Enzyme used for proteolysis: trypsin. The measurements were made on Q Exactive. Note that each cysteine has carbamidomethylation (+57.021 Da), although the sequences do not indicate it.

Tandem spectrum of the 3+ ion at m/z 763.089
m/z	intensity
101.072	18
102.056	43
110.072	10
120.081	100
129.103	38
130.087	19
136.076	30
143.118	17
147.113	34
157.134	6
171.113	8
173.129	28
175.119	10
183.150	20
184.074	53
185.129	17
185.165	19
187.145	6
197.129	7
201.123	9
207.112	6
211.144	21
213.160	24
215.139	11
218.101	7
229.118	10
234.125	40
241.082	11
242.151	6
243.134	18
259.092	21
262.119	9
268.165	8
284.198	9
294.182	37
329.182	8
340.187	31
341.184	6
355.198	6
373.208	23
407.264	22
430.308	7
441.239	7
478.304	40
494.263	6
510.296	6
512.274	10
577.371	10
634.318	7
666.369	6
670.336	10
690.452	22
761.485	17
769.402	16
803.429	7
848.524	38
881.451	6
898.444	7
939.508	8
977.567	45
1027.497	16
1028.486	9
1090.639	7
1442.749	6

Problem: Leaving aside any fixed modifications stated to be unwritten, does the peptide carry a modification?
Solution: No.

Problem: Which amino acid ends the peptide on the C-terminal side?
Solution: K = lysine.

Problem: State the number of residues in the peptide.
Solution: Number of residues: 22.

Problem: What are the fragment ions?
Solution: y1+ = 147.113 | y2+ = 294.182 | y3+ = 407.264 | y4+ = 478.304 | y5+ = 577.371 | y6+ = 690.452 | y7+ = 761.485 | y8+ = 848.524 | y9+ = 977.567 | y10+ = 1090.639 | y15++ = 803.429 | b2+ = 171.113 | b3+ = 268.165 | b5+ = 510.296 | b10+ = 939.508 | y1-H2O+ = 129.103 | y1-NH3+ = 130.087 | y12-NH3++ = 666.369 | a2+ = 143.118 | int. ALV = 284.198 | int. ATGV = 329.182 | int. PLE = 340.187 | int. PLETA = 512.274 | immonium E = 102.056 | immonium F = 120.081

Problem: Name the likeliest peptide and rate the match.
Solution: {"VAPLETATGVEEIESALVALFK": "99%"}

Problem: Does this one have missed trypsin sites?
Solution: It has none.

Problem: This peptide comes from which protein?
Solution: Exocyst complex component Sec3 (NCU09869, V5IM27), residues 781 to 802.

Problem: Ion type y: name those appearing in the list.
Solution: y1, y2, y3, y4, y5, y6, y7, y8, y9, y10 and y15.